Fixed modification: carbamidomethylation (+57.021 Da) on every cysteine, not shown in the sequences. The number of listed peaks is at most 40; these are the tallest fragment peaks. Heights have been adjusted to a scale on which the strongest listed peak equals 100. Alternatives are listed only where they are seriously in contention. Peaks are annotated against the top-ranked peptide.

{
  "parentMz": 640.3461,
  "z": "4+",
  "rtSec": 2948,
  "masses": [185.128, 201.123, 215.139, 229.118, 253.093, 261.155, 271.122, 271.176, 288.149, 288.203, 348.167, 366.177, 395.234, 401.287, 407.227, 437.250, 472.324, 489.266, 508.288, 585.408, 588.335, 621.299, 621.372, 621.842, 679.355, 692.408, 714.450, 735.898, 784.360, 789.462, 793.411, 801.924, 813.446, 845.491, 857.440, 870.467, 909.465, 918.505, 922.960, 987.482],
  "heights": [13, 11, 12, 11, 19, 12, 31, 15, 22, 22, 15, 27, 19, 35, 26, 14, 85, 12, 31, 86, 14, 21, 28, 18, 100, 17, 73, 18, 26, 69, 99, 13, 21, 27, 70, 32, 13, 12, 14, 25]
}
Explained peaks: 185.13 (internal LA); 201.12 (internal LS); 229.12 (internal DL); 271.12 (b2-17); 271.18 (y2-17); 288.15 (b2); 288.20 (y2); 366.18 (b6-17(2+)); 401.29 (y3); 472.32 (y4); 585.41 (y5); 621.84 (b10(2+)); 679.36 (b11(2+)); 714.45 (y6); 735.90 (b12(2+)); 793.41 (b13(2+)); 845.49 (y7); 857.44 (b14(2+)); 922.96 (b15(2+)); 987.48 (b16(2+))
Putative IDs:
1) MRPYLSRPLQDLDQMELALLR (confidence 99%)
Monoisotopic mass: 2557.3509 Da; Bond coverage: 11 of 20; Protein match: Transcription antitermination protein NusB (nusB, B6EIA0); Order not fixed by the main ion series: M1-R2, P3-Q10, L20-R21

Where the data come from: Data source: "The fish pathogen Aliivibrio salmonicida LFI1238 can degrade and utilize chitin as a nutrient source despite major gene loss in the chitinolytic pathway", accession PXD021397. The sample analysed here came from Aliivibrio salmonicida LFI1238. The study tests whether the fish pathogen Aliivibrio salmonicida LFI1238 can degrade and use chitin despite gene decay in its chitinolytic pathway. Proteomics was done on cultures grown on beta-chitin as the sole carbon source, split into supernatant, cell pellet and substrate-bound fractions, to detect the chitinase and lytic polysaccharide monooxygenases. Experimental condition: strain: LFI1238; medium: minimal medium with 1% beta-chitin as sole carbon source; time: mid-exponential phase. The enzyme used for digestion was trypsin. Measured on Q Exactive (HCD).